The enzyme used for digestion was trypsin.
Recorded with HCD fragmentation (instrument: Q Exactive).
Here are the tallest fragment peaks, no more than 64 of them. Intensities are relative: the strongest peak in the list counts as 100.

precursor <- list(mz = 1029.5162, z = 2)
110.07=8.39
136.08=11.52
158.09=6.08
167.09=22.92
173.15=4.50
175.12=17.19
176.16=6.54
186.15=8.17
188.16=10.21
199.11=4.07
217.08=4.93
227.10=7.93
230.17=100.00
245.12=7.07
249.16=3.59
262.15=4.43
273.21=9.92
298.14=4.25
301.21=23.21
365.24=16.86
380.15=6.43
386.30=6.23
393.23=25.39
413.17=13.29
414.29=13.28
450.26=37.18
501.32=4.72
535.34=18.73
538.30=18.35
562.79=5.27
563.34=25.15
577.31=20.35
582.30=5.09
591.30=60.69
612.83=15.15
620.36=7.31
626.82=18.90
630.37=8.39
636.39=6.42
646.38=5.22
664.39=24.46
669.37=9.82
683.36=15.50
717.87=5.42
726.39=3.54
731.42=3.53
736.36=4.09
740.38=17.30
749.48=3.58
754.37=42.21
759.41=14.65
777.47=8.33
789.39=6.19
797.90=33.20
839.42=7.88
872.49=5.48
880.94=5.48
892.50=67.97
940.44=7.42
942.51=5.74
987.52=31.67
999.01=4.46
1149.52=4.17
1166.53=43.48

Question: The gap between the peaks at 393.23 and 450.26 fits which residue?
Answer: With a residue mass of 57.02, glycine (G) matches the gap of 57.03.

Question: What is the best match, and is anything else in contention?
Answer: (tmt)-YGLTLDPEADSEYLSR (confidence 99%)

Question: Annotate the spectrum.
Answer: 230.17 = cleaved tag | 892.50 = b6 | 1166.53 = y10 | 754.37 = y6 | 450.26 = b2 | 393.23 = b1 | 563.34 = b3 | 664.39 = b4 | 535.34 = a3 | 538.30 = y4 | 175.12 = y1 | 365.24 = a1 | 413.17 = internal-DPEA | 136.08 = immonium Y | 777.47 = b5 | 227.10 = internal-PE | 940.44 = y8 | 245.12 = y2-17 | 380.15 = internal-SEY | 636.39 = a4 | 158.09 = y1-17 | 646.38 = b4-18 | 217.08 = internal-SE | 262.15 = y2 | 298.14 = internal-PEA | 736.36 = y6-18 | 199.11 = internal-PE-28 | 749.48 = a5

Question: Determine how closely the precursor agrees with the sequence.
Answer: The m/z should be 1029.5151 in theory, so the error is +1.1 ppm.

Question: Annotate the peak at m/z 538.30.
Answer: That's y4 at m/z 538.30, in other words the last 4 residues (YLSR), charge 1+.

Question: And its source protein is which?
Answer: Supervillin (Svil, Q8K4L3), residues 115 to 130.

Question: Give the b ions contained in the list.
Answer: b1, b2, b3, b4, b5 and b6.